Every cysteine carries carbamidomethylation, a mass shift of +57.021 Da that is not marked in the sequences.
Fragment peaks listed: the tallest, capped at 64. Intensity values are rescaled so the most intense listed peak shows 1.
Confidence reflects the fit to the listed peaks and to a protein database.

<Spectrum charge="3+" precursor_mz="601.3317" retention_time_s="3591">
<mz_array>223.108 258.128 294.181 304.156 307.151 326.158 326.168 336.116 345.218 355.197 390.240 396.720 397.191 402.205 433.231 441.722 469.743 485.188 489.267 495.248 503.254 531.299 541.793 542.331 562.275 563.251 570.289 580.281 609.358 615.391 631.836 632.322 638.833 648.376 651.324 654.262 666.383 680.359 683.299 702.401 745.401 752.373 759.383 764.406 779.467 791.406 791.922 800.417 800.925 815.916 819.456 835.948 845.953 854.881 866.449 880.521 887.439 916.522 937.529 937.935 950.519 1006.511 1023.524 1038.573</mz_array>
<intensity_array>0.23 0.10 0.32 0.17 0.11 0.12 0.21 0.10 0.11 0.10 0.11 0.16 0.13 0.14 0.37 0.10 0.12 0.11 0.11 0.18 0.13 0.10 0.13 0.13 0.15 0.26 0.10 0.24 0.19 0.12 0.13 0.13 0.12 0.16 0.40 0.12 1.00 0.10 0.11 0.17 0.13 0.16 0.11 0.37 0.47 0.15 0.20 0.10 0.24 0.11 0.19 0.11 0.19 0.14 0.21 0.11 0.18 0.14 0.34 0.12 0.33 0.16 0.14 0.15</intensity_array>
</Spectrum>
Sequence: IAQSHNITGTIGTTIFK
Match confidence: very strong
Modifications: none | Calculated mass: 1800.9734 Da | Mass error: -0.1 ppm | Matched intensity: 46% | From protein: SusC-like TonB-dependent receptor (Fjoh_2431, A5FH56) | Position in protein: 494-510 | Species: Flavobacterium johnsoniae | Stretches of unproven order: I1-Q3, S4-N6, T13-I15, F16-K17
What each peak is: 294.181 = y2, 326.168 = b6²⁺, 390.240 = y7²⁺, 433.231 = b8²⁺, 503.254 = b10-H2O²⁺, 609.358 = y5, 638.833 = b13-H2O²⁺, 648.376 = y6-H2O, 651.324 = b6, 666.383 = y6, 745.401 = y14²⁺, 764.406 = b7, 779.467 = y7, 800.417 = y15-H2O²⁺, 800.925 = y15-NH3²⁺, 835.948 = y16-H2O²⁺, 880.521 = y8, 937.529 = y9, 1006.511 = b10-NH3, 1023.524 = b10, 1038.573 = y10

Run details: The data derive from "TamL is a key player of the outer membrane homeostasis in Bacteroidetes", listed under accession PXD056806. This sample is of Flavobacterium johnsoniae origin. Sample conditions: medium: CYE medium. Proteins were proteolysed with trypsin. Data were collected on timsTOF Pro.